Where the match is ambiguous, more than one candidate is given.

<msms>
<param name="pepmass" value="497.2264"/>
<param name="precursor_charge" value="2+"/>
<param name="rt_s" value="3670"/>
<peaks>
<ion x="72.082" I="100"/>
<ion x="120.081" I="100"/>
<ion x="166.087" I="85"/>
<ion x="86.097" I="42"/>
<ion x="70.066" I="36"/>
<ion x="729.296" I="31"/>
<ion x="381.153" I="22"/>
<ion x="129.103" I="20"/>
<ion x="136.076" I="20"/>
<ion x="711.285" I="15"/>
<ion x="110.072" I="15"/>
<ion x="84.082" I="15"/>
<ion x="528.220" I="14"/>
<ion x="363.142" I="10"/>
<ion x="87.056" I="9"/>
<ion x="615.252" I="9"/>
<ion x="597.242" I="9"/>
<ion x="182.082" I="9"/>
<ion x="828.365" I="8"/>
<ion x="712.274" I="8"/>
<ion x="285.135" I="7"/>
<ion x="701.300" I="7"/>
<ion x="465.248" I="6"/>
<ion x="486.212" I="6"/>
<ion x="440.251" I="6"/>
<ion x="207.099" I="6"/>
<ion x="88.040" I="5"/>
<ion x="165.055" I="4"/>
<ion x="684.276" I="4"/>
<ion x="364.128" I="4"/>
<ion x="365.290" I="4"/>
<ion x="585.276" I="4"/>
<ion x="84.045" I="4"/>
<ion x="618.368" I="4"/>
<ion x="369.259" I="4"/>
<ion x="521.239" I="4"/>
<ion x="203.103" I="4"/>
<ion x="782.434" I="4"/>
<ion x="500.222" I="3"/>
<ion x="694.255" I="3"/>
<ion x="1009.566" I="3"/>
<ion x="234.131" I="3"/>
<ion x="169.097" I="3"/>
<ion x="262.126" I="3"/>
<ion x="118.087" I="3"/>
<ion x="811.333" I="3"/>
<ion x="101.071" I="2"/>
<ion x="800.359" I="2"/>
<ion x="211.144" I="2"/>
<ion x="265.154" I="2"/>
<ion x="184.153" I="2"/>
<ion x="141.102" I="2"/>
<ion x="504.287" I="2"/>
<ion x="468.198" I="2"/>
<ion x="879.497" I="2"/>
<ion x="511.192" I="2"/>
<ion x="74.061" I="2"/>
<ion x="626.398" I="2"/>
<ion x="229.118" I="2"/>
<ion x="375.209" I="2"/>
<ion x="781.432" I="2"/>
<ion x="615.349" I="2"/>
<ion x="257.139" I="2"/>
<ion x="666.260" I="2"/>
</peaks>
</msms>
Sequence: NEHFSNVF [very high, 99%]
PTMs: none | Chemical formula: C45H60N12O14 | Precursor error: +3.1 ppm | Matched intensity: 66% | Neutral mass: 992.438 Da | Order not shown by the fragments: N1-H3
Explained peaks: 72.082 -> imm. V | 84.045 -> imm. E-H2O | 87.056 -> a1 | 110.072 -> imm. H | 120.081 -> imm. F | 166.087 -> y1 | 257.139 -> int HF-CO | 265.154 -> y2 | 285.135 -> int HF | 363.142 -> b3-H2O | 364.128 -> b3-NH3 | 381.153 -> b3 | 486.212 -> int HFSN | 500.222 -> a4 | 511.192 -> b4-NH3 | 528.220 -> b4 | 597.242 -> b5-H2O | 615.252 -> b5 | 701.300 -> a6 | 711.285 -> b6-H2O | 712.274 -> b6-NH3 | 729.296 -> b6 | 811.333 -> b7-NH3 | 828.365 -> b7

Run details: Derived from Homo sapiens. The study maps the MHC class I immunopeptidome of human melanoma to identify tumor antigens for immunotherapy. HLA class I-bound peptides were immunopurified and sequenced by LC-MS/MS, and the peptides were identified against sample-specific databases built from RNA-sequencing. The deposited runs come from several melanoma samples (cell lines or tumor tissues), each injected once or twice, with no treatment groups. Data were acquired on peptides that had not been treated with a protease. The spectra were recorded on orbitrap.